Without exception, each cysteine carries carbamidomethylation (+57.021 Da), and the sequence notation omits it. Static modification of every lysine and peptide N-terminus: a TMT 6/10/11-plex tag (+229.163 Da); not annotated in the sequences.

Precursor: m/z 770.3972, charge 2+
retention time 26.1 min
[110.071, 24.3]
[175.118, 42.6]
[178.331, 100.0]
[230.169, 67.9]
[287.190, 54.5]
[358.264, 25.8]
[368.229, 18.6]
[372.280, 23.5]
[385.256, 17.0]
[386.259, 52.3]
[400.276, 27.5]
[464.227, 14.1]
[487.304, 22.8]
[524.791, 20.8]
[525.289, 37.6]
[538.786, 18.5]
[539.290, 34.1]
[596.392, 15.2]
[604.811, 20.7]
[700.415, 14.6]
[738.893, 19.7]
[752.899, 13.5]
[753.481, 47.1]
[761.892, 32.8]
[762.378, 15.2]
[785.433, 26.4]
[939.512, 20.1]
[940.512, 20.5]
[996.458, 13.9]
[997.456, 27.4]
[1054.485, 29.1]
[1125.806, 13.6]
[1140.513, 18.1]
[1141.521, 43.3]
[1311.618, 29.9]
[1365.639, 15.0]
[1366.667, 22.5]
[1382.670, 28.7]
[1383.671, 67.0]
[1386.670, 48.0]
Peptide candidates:
- GLSGPSGPGHMASR (confidence 99%)
Calculated monoisotopic mass: 1538.7827 Da; Precursor error: -1.8 ppm; Explained intensity: 33%; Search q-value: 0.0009; Protein match: Scaffold attachment factor B2 (SAFB2, Q14151); Position in protein: 884-897; Species: Homo sapiens; Precursor neutral mass: 1538.780 Da
Fragment annotation:
  110.071 imm. H
  175.118 y1
  230.169 intact tag
  287.190 b1
  372.280 a2
  400.276 b2
  464.227 y4
  487.304 b3
  538.786 b10++
  785.433 b7
  939.512 b9
  940.512 b9 M+1
  996.458 y10
  1140.513 y12

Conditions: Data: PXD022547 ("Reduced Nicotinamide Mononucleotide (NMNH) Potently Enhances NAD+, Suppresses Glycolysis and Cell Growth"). The sample comes from Homo sapiens. Sample conditions: material: cultured cells. Digestion: trypsin. Fragmentation was carried out by HCD, with Orbitrap Fusion Lumos as the instrument.